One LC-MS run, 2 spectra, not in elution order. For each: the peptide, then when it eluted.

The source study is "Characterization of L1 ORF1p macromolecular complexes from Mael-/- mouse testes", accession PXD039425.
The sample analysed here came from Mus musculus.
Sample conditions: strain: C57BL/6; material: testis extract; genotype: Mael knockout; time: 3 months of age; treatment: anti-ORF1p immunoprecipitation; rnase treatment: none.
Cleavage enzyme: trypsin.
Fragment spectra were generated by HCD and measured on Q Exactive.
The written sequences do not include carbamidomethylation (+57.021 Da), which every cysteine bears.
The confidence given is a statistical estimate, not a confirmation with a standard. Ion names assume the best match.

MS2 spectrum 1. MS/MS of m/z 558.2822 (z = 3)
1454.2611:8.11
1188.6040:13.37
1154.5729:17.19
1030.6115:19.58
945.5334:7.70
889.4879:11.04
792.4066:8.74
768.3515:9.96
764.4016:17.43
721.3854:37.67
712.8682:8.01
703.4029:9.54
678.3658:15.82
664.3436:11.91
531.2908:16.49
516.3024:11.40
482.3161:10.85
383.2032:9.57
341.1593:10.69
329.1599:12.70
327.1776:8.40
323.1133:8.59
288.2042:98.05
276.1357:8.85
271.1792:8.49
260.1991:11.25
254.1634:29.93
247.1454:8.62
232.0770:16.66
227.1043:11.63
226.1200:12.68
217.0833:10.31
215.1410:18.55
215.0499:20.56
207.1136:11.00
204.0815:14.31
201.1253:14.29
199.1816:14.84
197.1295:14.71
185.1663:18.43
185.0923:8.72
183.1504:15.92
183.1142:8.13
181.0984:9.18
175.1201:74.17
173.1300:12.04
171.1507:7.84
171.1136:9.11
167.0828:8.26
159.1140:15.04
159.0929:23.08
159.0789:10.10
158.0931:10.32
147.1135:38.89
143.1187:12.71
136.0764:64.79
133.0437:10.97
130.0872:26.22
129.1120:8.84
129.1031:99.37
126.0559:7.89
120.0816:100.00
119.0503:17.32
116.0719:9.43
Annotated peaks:
175.1201 y1
288.2042 y2
531.2908 y4
678.3658 y5
792.4066 y6
1188.6040 y10
721.3854 y12^2+
232.0770 b2
768.3515 b7
158.0931 y1-17
271.1792 y2-17
664.3436 y11-17^2+
712.8682 y12-17^2+
204.0815 a2
383.2032 RPE internal
120.0816 imm. F
133.0437 imm. C(cam)
Ranking:
1) ACPRPEGLNFQDLR (confident, 99%)
Recorded at 28.2 min

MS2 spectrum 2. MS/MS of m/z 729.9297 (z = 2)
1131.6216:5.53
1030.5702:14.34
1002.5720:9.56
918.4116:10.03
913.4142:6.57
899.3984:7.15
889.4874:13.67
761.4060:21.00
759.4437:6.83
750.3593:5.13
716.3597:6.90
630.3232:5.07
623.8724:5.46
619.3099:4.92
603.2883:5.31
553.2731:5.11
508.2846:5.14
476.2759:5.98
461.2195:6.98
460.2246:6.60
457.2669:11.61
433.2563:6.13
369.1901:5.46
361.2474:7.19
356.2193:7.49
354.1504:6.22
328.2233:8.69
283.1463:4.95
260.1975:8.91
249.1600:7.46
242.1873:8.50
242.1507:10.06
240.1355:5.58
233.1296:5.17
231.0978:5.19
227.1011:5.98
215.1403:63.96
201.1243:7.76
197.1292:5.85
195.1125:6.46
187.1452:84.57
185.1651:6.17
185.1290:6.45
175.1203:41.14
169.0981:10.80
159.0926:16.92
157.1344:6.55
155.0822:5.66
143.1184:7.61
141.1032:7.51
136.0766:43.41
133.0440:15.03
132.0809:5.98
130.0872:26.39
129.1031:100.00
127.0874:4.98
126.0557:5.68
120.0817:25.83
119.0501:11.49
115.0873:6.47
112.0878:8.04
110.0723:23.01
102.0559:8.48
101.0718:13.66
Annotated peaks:
260.1975 y2
361.2474 y3
476.2759 y4
761.4060 y7
889.4874 y8
1002.5720 y9
1131.6216 y10
215.1403 b2
328.2233 b3
457.2669 b4
129.1031 y1-18
130.0872 y1-17
242.1873 y2-18
197.1292 b2-18
187.1452 a2
356.2193 ILE internal
102.0559 imm. E
Ranking:
1) TILELKGEVDTIK (confident, 99%)
Recorded at 28.9 min